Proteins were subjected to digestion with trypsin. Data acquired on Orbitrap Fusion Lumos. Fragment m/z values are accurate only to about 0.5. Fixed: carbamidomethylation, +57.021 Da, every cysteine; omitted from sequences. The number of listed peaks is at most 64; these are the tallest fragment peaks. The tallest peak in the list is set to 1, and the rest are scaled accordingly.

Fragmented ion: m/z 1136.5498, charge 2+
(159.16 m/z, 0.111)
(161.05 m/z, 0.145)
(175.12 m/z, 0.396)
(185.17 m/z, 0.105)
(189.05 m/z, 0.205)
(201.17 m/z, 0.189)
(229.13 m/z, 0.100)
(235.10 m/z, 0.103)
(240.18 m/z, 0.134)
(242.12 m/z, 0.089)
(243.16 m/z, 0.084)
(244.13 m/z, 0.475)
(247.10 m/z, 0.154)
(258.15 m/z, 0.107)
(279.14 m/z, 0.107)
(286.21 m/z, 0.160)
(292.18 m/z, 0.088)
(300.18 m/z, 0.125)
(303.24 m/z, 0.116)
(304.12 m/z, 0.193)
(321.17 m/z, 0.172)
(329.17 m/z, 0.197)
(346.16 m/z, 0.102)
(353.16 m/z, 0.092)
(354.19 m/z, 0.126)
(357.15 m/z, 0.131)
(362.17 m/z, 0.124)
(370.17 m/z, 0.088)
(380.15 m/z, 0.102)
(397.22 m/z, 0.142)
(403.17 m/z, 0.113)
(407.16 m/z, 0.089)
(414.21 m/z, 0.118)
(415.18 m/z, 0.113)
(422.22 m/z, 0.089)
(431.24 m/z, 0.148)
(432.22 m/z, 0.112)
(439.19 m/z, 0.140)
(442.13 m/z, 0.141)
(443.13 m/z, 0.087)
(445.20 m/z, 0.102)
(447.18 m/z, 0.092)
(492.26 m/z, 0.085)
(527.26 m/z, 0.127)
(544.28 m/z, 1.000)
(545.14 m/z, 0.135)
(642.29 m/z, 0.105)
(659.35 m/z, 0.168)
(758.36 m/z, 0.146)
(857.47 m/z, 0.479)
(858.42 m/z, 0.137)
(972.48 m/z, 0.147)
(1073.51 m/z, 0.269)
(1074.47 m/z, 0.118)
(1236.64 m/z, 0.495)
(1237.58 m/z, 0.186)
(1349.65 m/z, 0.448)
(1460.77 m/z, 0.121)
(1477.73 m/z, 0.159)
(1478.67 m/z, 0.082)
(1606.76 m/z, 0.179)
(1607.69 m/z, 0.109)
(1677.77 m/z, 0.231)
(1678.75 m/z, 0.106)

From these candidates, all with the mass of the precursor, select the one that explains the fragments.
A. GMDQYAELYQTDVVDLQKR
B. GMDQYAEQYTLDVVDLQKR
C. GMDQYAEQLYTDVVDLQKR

C, sequence GMDQYAEQLYTDVVDLQKR. Ion matches (b and y): 15 for A, 15 for B and 17 for C.

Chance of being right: 0.99
Ion assignments:
| m/z | ion |
|---|---|
| 161.05 | a2 |
| 175.12 | y1 |
| 189.05 | b2 |
| 286.21 | y2-NH3 or b3-H2O |
| 303.24 | y2 |
| 304.12 | b3 |
| 414.21 | y3-NH3 or b4-H2O |
| 431.24 | y3 |
| 527.26 | y4-NH3 |
| 544.28 | y4 |
| 545.14 | y4 iso1 |
| 642.29 | y5-NH3 |
| 659.35 | y5 |
| 758.36 | y6 |
| 857.47 | y7 |
| 858.42 | y7 iso1 |
| 972.48 | y8 |
| 1073.51 | y9 |
| 1074.47 | y9 iso1 |
| 1236.64 | y10 |
| 1237.58 | y10 iso1 |
| 1349.65 | y11 |
| 1477.73 | y12 |
| 1478.67 | y12 iso1 |
| 1606.76 | y13 |
| 1607.69 | y13 iso1 |
| 1677.77 | y14 |
| 1678.75 | y14 iso1 |